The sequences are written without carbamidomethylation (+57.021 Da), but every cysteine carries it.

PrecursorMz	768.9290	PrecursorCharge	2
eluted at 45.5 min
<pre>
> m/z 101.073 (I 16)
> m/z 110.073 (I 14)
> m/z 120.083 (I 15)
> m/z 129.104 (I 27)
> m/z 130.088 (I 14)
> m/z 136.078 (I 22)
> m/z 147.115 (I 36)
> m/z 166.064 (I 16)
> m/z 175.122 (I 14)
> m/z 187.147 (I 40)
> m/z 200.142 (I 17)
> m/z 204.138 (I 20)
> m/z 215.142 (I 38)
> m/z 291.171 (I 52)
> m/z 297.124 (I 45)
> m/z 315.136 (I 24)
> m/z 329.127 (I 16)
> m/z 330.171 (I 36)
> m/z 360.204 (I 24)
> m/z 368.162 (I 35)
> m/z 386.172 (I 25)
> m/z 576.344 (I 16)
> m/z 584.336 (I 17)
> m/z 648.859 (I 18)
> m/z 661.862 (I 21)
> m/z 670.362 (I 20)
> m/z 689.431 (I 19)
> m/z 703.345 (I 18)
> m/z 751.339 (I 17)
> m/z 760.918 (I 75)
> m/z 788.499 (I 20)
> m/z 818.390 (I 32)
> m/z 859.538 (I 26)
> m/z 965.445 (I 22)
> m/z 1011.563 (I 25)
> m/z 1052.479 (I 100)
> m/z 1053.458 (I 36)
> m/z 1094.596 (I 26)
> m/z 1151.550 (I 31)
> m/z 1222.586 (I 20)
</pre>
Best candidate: TLDIGGDKNLSYLK, probability 0.90
Modifications: none
Elemental formula: C68H113N17O23
Error: +15.6 ppm
Bond coverage: 4 of 13
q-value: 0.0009
Neutral mass: 1535.843 Da
Fragment matches: 187.147 (a2) | 215.142 (b2) | 330.171 (b3) | 147.115 (y1) | 129.104 (y1-H2O) | 1094.596 (y10) | 136.078 (Imm-Y) | 661.862 (y12 2+) | 130.088 (y1-NH3)

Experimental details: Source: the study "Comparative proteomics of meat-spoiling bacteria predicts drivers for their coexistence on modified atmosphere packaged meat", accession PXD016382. Conditions of this sample: material: bacterial cells; medium: meat simulation medium; time: exponential growth phase. The protease here was trypsin. Data were collected with HCD fragmentation on Q Exactive HF-X.